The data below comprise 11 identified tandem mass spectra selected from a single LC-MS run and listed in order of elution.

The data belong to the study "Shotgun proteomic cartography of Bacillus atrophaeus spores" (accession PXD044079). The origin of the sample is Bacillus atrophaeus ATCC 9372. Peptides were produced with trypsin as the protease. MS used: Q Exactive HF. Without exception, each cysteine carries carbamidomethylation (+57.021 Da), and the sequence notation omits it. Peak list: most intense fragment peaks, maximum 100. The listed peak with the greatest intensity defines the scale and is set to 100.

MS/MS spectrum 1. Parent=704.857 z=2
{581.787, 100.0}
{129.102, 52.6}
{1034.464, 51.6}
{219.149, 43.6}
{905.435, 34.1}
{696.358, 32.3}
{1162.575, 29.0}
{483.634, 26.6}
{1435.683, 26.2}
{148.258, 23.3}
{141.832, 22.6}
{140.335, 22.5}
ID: FVKEEESERQK
Reliability: 0.90
Modifications: none
Protein match: Arginine--tRNA ligase (argS, A0ABN3ZG68)
Protein positions: 222-232
Fragment annotation: 129.102 (y1-H2O); 219.149 (a2); 581.787 (y9^2); 905.435 (y7); 1034.464 (y8); 1162.575 (y9)

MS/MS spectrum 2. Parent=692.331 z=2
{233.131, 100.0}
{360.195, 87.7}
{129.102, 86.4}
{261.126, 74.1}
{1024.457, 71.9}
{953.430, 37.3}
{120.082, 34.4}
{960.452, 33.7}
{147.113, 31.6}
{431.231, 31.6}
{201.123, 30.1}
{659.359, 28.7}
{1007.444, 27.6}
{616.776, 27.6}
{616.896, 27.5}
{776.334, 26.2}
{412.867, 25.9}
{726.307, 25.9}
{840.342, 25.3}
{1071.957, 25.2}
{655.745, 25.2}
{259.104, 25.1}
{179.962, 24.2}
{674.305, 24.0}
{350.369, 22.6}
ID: M(ox)LVAIDGSEM(ox)SAK
Reliability: 0.90
Modifications: oxidation on M1 and oxidation on M10
Protein match: Universal stress protein (BATR1942_17650, A0ABM5M2S6)
Protein positions: 5-17
Fragment annotation: 129.102 (y1-H2O); 147.113 (y1); 201.123 (y2-NH3); 233.131 (a2); 261.126 (b2); 360.195 (b3); 431.231 (b4); 840.342 (y8); 953.430 (y9); 1007.444 (y10-NH3); 1024.457 (y10)

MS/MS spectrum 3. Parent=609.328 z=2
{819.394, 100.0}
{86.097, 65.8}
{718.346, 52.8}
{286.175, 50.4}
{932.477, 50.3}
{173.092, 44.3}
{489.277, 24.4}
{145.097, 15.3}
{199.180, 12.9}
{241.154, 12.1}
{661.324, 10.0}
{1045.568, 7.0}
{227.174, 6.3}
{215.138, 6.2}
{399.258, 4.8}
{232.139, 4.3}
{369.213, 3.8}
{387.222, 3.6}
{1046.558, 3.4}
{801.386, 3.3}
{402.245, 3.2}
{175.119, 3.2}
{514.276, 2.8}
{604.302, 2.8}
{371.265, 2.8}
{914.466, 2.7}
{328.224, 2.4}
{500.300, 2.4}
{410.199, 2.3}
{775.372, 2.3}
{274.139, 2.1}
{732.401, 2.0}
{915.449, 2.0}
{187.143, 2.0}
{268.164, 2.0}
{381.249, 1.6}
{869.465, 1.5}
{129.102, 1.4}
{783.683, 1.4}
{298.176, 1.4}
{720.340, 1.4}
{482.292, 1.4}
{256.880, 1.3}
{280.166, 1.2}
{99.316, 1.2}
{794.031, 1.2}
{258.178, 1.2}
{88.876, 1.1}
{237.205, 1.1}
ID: TAIITGGDSGIGR
Reliability: 0.99
Modifications: none
Protein match: Oxidoreductase (BATR1942_02850, A0ABM5LUI0)
Protein positions: 43-55
Fragment annotation: 86.097 (Imm-L/I); 145.097 (a2); 173.092 (b2); 175.119 (y1); 187.143 (internal IT-CO); 199.180 (internal II-CO); 215.138 (internal IT); 227.174 (internal II); 232.139 (y2); 258.178 (a3); 268.164 (b3-H2O); 286.175 (b3); 328.224 (internal IIT); 371.265 (a4); 381.249 (b4-H2O); 399.258 (b4); 402.245 (y4); 410.199 (y9^2); 482.292 (b5-H2O); 489.277 (y5); 514.276 (y11-H2O^2); 604.302 (y6); 661.324 (y7); 718.346 (y8); 801.386 (y9-H2O); 819.394 (y9); 914.466 (y10-H2O); 915.449 (y10-NH3); 932.477 (y10); 1045.568 (y11)

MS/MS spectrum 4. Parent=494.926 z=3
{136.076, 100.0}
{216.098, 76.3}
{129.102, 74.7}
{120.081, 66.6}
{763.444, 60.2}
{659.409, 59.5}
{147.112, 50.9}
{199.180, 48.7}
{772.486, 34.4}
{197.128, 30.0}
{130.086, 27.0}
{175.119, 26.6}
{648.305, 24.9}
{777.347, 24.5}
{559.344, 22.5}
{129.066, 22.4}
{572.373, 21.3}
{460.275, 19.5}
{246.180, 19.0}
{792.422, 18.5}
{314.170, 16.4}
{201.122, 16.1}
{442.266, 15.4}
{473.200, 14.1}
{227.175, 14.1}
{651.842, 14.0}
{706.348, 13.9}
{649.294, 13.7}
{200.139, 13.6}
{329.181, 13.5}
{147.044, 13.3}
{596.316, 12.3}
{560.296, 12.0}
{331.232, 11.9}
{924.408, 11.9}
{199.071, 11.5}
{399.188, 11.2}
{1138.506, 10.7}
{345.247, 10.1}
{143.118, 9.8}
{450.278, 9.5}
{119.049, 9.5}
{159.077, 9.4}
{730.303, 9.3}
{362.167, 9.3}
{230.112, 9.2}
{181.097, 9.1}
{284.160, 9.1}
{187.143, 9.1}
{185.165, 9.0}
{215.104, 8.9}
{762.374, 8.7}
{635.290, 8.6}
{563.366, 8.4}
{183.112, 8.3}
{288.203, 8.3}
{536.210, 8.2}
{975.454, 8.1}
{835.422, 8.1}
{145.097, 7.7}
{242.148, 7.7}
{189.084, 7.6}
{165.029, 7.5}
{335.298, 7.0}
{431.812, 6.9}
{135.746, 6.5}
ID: YQRAEEFVDVVK
Reliability: 0.99
Modifications: none
Protein match: Monooxygenase (BATR1942_20545, A0ABM5M4U0)
Protein positions: 150-161
Fragment annotation: 120.081 (Imm-F); 129.102 (y1-H2O); 130.086 (y1-NH3); 136.076 (Imm-Y); 147.112 (y1); 246.180 (y2); 314.170 (internal VDV); 345.247 (y3); 362.167 (internal FVD); 442.266 (y4-H2O); 460.275 (y4); 559.344 (y5); 596.316 (y10^2); 648.305 (b5); 651.842 (y11-NH3^2); 777.347 (b6); 924.408 (b7); 1138.506 (b9)

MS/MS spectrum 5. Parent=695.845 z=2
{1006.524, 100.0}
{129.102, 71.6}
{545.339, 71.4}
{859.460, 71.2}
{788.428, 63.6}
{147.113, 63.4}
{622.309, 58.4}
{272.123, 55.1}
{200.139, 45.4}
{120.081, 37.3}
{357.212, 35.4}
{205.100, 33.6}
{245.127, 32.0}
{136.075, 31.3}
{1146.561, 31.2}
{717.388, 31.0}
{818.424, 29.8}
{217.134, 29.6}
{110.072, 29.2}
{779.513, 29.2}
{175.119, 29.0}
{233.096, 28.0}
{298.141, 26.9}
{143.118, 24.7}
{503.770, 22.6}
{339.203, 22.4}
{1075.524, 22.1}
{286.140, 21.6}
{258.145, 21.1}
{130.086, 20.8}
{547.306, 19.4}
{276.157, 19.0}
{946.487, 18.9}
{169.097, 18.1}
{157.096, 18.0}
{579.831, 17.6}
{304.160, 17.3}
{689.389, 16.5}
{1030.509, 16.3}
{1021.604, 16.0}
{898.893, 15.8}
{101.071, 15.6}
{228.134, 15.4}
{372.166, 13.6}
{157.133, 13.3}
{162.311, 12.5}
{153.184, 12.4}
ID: FPAEQEAAASLEK
Reliability: 0.99
Modifications: none
Protein match: L-lactate permease (BATR1942_15020, A0ABN3ZCU4)
Protein positions: 277-289
Fragment annotation: 101.071 (Imm-Q); 120.081 (Imm-F); 129.102 (y1-H2O); 130.086 (y1-NH3); 147.113 (y1); 217.134 (a2); 245.127 (b2); 258.145 (y2-H2O); 276.157 (y2); 298.141 (internal PAE); 547.306 (y5); 622.309 (y12^2); 689.389 (y7); 818.424 (y8); 946.487 (y9); 1075.524 (y10); 1146.561 (y11)
Another precursor seems to contribute: VDGIFAAGDIREK (2+), giving 272.123 (b3); 545.339 (y4); 717.388 (y6); 788.428 (y7); 859.460 (y8); 1006.524 (y9)

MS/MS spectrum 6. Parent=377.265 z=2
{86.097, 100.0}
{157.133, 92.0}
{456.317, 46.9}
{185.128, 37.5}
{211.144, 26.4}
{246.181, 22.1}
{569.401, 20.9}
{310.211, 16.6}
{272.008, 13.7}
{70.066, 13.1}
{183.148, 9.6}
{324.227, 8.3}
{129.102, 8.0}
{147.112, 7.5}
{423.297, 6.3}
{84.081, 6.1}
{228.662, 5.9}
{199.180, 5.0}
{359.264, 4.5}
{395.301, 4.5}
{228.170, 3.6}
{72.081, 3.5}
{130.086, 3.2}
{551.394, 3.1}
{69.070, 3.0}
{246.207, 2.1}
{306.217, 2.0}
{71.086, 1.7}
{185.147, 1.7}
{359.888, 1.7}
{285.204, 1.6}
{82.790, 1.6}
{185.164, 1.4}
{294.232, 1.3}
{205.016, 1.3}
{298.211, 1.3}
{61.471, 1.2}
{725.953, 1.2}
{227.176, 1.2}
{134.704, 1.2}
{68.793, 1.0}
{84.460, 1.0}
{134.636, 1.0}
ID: AIIPLVK
Reliability: 0.99
Modifications: none
Protein match: Metal-dependent carboxypeptidase (BATR1942_08895, A0ABN3ZD92)
Protein positions: 180-186
Fragment annotation: 70.066 (Imm-P); 72.081 (Imm-V); 84.081 (Imm-K-NH3); 86.097 (Imm-L/I); 129.102 (y1-H2O); 130.086 (y1-NH3); 147.112 (y1); 157.133 (a2); 183.148 (internal IP-CO); 185.128 (b2); 199.180 (internal II-CO); 211.144 (internal IP); 227.176 (internal II); 228.170 (y2-H2O); 228.662 (y4^2); 246.181 (y2); 285.204 (y5^2); 298.211 (b3); 310.211 (internal PLV); 324.227 (internal IIP); 359.264 (y3); 423.297 (internal IPLV); 456.317 (y4); 569.401 (y5)

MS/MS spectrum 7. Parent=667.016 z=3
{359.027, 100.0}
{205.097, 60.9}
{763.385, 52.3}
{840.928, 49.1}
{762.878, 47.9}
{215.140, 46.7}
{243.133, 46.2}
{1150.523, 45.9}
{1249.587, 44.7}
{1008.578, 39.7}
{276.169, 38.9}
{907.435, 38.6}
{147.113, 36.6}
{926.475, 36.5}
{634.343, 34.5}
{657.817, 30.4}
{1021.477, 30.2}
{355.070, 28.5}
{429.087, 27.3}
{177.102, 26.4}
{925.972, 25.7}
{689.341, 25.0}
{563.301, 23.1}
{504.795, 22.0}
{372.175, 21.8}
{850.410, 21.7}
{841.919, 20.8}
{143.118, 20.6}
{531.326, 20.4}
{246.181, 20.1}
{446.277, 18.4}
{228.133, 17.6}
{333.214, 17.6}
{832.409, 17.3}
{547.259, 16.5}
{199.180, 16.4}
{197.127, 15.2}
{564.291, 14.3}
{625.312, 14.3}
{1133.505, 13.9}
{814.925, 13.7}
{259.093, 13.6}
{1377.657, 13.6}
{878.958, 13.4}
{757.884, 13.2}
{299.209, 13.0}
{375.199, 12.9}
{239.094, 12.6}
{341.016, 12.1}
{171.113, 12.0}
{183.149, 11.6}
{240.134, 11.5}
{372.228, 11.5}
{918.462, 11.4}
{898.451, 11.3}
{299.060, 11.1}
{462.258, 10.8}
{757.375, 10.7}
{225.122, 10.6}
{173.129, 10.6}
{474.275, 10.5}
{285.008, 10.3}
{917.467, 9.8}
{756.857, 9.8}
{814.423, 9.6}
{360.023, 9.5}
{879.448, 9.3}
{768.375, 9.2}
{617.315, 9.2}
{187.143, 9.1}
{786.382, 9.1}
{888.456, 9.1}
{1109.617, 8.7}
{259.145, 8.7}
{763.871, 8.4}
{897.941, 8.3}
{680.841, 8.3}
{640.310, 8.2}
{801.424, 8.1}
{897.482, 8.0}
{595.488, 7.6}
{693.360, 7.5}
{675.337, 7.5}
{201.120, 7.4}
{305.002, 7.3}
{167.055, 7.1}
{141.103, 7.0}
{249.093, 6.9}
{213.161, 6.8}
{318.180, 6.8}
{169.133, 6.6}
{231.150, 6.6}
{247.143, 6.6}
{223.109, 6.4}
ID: FGLGVFKVENGSEATESVK at M+1
Reliability: 0.90
Modifications: none
Fragment annotation: 143.118 (internal GL-CO); 147.113 (y1); 171.113 (internal GL); 177.102 (a2); 205.097 (b2); 228.133 (internal GLG); 246.181 (y2); 247.143 (internal VF); 276.169 (internal FK); 318.180 (b3); 333.214 (y3); 375.199 (b4); 446.277 (a5); 462.258 (y4); 474.275 (b5); 563.301 (y5); 617.315 (y6-NH3); 634.343 (y6); 680.841 (y13-NH3^2); 689.341 (y13^2); 762.878 (y14^2); 763.385 (y7); 832.409 (y8-H2O); 840.928 (y16^2); 850.410 (y8); 888.456 (y17-H2O^2); 897.482 (y17^2); 907.435 (y9); 917.467 (b18-H2O^2); 925.972 (y18^2); 926.475 (b18^2); 1021.477 (y10); 1133.505 (y11-NH3); 1150.523 (y11); 1249.587 (y12)

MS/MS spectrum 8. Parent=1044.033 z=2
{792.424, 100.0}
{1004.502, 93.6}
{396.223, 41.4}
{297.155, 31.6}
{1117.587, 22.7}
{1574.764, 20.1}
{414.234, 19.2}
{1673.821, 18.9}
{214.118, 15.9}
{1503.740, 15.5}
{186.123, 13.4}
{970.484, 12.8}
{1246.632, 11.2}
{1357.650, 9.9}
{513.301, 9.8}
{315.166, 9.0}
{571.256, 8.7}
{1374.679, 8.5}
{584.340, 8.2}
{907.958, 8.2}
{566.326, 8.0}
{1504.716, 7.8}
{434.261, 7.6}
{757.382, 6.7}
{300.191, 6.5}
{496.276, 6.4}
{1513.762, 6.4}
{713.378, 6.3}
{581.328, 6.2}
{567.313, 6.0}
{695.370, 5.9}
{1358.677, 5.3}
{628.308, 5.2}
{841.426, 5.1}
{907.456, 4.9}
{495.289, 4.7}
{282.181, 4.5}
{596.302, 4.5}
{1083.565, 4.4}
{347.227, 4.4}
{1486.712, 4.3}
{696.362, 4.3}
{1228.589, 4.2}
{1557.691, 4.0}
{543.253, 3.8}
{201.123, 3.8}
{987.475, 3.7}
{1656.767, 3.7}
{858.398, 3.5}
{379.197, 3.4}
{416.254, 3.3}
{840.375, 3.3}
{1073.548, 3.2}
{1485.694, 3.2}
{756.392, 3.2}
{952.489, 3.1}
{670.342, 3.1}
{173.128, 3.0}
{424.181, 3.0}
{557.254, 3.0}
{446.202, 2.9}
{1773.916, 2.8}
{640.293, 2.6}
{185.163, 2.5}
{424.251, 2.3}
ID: NVTVVAEQELPDPNFSTVK
Reliability: 0.99
Modifications: none
Protein match: Phosphoglucomutase (BATR1942_02255, A0ABN3Z9K5)
Protein positions: 256-274
Fragment annotation: 173.128 (internal VT-CO); 186.123 (a2); 201.123 (internal VT); 214.118 (b2); 282.181 (internal VTV-H2O); 297.155 (b3-H2O); 300.191 (internal VTV); 315.166 (b3); 347.227 (y3); 396.223 (b4-H2O); 414.234 (b4); 416.254 (y4-H2O); 424.181 (internal PDPN); 434.261 (y4); 446.202 (internal PNFS); 495.289 (b5-H2O); 496.276 (b5-NH3); 513.301 (b5); 566.326 (b6-H2O); 567.313 (b6-NH3); 581.328 (y5); 584.340 (b6); 695.370 (y6); 696.362 (b7-NH3); 713.378 (b7); 792.424 (y7); 907.456 (y8); 970.484 (b9); 987.475 (y9-NH3); 1004.502 (y9); 1083.565 (b10); 1117.587 (y10); 1246.632 (y11); 1357.650 (y12-NH3); 1374.679 (y12); 1486.712 (y13-NH3); 1503.740 (y13); 1574.764 (y14); 1673.821 (y15)

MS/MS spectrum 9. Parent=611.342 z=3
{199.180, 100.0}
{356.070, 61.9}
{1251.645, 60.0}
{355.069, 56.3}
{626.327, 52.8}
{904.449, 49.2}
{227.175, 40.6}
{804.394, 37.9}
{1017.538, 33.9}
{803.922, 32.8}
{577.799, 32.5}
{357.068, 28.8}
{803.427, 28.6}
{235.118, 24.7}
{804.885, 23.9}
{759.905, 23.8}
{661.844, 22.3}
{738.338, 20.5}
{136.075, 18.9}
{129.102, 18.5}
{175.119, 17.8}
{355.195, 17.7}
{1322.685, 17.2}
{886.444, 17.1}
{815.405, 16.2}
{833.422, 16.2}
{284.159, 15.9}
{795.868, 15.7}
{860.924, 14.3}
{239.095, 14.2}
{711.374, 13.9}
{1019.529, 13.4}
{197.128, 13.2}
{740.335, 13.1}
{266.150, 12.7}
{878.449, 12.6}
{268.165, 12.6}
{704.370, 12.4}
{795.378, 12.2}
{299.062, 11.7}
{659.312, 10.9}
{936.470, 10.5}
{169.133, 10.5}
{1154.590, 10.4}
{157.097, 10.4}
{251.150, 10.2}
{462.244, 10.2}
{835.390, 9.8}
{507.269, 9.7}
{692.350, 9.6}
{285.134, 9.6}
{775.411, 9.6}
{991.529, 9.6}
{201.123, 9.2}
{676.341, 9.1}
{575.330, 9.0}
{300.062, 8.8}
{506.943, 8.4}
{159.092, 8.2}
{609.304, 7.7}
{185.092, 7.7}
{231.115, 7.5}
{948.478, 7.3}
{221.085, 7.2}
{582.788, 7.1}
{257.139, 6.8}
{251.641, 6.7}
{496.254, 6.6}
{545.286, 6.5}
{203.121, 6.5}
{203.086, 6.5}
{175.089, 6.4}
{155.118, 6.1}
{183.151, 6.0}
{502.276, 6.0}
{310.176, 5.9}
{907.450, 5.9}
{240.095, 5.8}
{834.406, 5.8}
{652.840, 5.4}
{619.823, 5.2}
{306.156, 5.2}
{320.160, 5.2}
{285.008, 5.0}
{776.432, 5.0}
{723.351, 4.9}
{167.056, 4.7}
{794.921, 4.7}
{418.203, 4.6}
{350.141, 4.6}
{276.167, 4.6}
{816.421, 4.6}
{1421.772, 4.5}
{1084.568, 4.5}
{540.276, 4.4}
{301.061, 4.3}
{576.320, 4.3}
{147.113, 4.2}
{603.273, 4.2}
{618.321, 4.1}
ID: LLSPVAPHLAEELWTR
Reliability: 0.99
Modifications: none
Protein match: Leucine--tRNA ligase (leuS, A0ABM5M0D6)
Protein positions: 704-719
Fragment annotation: 157.097 (internal SP-CO); 159.092 (Imm-W); 169.133 (internal PV-CO); 175.119 (y1); 185.092 (internal SP); 197.128 (internal PV); 199.180 (a2); 201.123 (internal LS); 227.175 (b2); 235.118 (internal PH); 251.150 (internal HL); 266.150 (internal SPV-H2O); 268.165 (internal PVA); 276.167 (y2); 284.159 (internal SPV); 306.156 (internal APH); 355.195 (internal SPVA); 462.244 (y3); 502.276 (internal PVAPH); 575.330 (y4); 577.799 (y9^2); 626.327 (y10^2); 652.840 (y11-H2O^2); 661.844 (y11^2); 704.370 (y5); 711.374 (y12^2); 759.905 (y13^2); 803.427 (y14^2); 803.922 (y14^2 M+1); 815.405 (y6-H2O); 886.444 (y7-H2O); 904.449 (y7); 1017.538 (y8); 1154.590 (y9); 1251.645 (y10); 1322.685 (y11)
Another precursor seems to contribute: DGSLHVEPIAGVYWYK (3+), giving 147.113 (y1); 310.176 (y2); 496.254 (y3); 659.312 (y4); 738.338 (b7); 835.390 (b8); 948.478 (b9)

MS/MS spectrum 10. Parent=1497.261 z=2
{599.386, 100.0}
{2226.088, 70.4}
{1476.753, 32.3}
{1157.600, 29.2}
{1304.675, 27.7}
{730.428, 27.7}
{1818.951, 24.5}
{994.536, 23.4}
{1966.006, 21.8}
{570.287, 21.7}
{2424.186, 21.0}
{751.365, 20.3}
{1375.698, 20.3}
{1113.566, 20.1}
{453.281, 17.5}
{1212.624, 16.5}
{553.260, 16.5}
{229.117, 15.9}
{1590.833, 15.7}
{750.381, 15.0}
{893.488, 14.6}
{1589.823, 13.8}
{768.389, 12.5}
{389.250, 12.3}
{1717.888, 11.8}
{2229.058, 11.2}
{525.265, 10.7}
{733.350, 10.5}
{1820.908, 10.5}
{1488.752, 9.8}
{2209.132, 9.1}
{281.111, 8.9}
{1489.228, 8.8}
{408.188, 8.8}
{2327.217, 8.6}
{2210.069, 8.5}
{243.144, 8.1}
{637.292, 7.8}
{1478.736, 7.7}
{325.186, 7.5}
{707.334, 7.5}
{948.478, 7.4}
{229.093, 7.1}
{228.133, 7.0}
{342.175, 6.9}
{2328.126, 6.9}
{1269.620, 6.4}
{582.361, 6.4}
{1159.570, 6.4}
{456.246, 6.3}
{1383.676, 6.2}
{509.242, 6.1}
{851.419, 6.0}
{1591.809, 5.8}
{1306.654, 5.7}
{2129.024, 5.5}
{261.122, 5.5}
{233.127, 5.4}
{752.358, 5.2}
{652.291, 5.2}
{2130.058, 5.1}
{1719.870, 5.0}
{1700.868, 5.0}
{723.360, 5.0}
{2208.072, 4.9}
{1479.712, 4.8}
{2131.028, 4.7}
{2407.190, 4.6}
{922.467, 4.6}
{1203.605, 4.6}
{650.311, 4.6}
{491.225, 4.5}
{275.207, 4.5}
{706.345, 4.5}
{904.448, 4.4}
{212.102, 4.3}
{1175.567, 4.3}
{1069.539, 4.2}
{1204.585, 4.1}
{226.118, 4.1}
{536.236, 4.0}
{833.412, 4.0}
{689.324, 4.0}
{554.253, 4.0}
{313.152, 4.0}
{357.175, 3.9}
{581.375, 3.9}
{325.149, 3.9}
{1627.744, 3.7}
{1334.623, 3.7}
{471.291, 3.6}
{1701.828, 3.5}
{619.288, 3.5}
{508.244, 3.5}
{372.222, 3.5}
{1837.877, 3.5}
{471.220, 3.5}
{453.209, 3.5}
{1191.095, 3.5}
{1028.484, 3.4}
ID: VELNNPTPYFTQLTAFYTYMPINKK
Reliability: 0.99
Modifications: none
Protein match: Oligopeptide ABC transporter (Binding lipoprotein) (BATR1942_03350, A0ABM5LUU7)
Protein positions: 172-196
Fragment annotation: 212.102 (internal NP); 228.133 (internal LN); 229.093 (internal NN); 229.117 (b2); 233.127 (internal PY-CO); 243.144 (internal NK); 261.122 (internal PY); 275.207 (y2); 313.152 (internal NPT); 325.186 (internal PIN); 342.175 (internal LNN); 357.175 (internal ELN); 372.222 (y3-NH3); 389.250 (y3); 408.188 (internal PYF); 453.281 (internal PINK); 456.246 (b4); 471.220 (internal ELNN); 509.242 (internal TPYF); 553.260 (b5-NH3); 570.287 (b5); 582.361 (y5-NH3); 599.386 (y5); 637.292 (internal PYFTQ); 650.311 (b6-NH3); 707.334 (internal PTPYFT); 730.428 (y6); 750.381 (b7-H2O); 751.365 (b7-NH3); 768.389 (b7); 893.488 (y7); 994.536 (y8); 1028.484 (b9); 1113.566 (y18^2); 1157.600 (y9); 1175.567 (b10); 1203.605 (y20-H2O^2); 1212.624 (y20^2); 1269.620 (y21^2); 1304.675 (y10); 1375.698 (y11); 1476.753 (y12); 1488.752 (p-NH3^2); 1589.823 (y13); 1590.833 (y13 M+1); 1700.868 (y14-NH3); 1717.888 (y14); 1818.951 (y15); 1966.006 (y16); 2209.132 (y18-NH3); 2226.088 (y18); 2407.190 (y20-NH3); 2424.186 (y20)

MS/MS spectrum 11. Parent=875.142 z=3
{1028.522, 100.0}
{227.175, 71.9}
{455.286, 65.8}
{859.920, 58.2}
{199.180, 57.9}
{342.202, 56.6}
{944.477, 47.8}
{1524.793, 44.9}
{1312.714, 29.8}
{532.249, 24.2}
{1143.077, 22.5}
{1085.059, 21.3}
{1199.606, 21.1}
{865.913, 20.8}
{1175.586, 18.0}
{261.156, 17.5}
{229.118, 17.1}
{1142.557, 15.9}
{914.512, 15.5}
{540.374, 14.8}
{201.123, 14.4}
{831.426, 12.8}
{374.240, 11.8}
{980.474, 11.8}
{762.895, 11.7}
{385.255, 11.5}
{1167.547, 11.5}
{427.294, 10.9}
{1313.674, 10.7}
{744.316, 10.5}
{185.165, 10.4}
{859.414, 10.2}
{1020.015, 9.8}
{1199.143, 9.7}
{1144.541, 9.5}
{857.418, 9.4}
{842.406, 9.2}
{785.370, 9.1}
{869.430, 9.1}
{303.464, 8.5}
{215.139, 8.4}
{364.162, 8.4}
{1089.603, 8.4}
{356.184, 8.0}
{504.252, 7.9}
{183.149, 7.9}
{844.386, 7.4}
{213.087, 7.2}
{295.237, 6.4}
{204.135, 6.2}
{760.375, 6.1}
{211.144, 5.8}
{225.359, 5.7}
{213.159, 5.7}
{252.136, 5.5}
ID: LLIDLPAPEHPDANAAAAVQELLGGK
Reliability: 0.90
Modifications: none
Protein match: Manganese (Mn) catalase (BATR1942_04810, A0ABM5LVJ7)
Protein positions: 8-33
Fragment annotation: 183.149 (internal LP-CO); 199.180 (a2); 201.123 (internal ID-CO); 204.135 (y2); 211.144 (internal LP); 213.087 (internal PD); 227.175 (b2); 229.118 (internal ID); 261.156 (y3); 342.202 (internal LID); 364.162 (internal PEH); 374.240 (y4); 455.286 (b4); 532.249 (internal PAPEH); 762.895 (y16^2); 831.426 (y17^2); 944.477 (y19^2); 1020.015 (y21-NH3^2); 1028.522 (y21^2); 1085.059 (y22^2); 1199.143 (y24^2); 1312.714 (y14); 1524.793 (y16)